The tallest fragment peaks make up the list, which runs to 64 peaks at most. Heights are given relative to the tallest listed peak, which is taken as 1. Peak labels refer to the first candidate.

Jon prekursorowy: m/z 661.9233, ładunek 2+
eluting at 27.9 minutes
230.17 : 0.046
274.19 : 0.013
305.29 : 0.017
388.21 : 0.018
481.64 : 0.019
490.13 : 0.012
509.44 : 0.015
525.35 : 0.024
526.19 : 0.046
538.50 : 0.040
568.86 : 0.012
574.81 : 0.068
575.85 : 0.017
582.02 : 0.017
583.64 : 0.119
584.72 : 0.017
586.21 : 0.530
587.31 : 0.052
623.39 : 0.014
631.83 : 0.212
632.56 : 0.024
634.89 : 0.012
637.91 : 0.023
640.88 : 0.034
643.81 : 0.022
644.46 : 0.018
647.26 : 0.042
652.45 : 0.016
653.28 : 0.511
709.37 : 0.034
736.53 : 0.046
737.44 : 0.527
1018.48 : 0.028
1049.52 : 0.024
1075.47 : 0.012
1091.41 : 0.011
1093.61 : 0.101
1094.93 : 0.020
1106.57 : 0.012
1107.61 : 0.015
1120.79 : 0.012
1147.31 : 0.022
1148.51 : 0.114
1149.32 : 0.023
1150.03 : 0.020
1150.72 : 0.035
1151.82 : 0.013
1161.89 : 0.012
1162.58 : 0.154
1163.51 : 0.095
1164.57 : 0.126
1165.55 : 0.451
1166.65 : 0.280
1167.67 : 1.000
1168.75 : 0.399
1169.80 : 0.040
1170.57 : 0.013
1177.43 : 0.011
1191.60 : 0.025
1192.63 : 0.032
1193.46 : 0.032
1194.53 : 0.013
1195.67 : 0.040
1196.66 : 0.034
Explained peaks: 586.21 = y6 | 737.44 = b1 | 1049.52 = b5 | 1148.51 = b6 | 709.37 = a1 | 587.31 = y6 13C | 1149.32 = b6 13C
Match: (+304.21)-K(+304.21)PGASVR (confidence 65%)
Neutral mass: 1321.832 Da

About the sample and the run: Sample origin: Homo sapiens. The study asks how extracellular matrix remodelling in heart failure changes the RNA-binding protein hnRNPC, its localisation to the sarcomeric Z-disk, and alternative splicing. The proteomics part uses hnRNPC immunoprecipitation and TMT-labelled quantitative proteomics. The peptides come from proteins digested with trypsin. Fragment spectra were generated by CID and measured on Orbitrap Fusion Lumos. Fragment tolerance: 0.5 m/z.